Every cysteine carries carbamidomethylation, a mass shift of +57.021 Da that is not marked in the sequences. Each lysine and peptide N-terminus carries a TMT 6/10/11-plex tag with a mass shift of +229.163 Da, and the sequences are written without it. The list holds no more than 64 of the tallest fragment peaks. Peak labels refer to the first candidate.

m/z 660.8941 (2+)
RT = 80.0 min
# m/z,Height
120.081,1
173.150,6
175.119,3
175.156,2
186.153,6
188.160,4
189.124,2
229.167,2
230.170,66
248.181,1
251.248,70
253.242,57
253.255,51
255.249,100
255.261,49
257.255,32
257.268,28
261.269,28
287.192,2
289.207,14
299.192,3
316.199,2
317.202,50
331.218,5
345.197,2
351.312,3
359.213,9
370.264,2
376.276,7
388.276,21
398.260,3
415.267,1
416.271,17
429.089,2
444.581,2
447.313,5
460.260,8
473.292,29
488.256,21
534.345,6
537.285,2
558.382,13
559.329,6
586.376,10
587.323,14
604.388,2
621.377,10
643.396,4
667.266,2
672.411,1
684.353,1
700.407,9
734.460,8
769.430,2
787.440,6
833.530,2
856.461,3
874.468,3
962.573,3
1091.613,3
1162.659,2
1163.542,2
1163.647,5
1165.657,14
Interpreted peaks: y1 at 376.276 | y2 at 447.313 | y3 at 534.345 | y4 at 621.377 | y5 at 734.460 | y6 at 833.530 | y7 at 962.573 | b1 at 359.213 | b2 at 488.256 | b3 at 587.323 | b4 at 700.407 | b5 at 787.440 | b6 at 874.468 | b5-H2O at 769.430 | b6-H2O at 856.461 | a1 at 331.218 | a2 at 460.260 | a3 at 559.329 | a4 at 672.411 | tag ion at 230.170
Ranking: {"EEVLSSAK": "near certain"}
Modified residues: only the fixed ones
Formula: C52[13C]8H103N11[15N]2O19
Cleavages seen: 7 of 7
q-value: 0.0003
Source protein: Myosin, heavy chain 11a, smooth muscle (A0A3Q2CT38)
Position in protein: 1666-1673
Species: Cyprinodon variegatus
Order taken from the database: none

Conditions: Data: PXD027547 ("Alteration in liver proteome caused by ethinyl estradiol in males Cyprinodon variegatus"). The biological source of the sample is Cyprinodon variegatus. Peptides were generated by digestion with trypsin. What were the spectra measured on? LTQ Orbitrap Elite.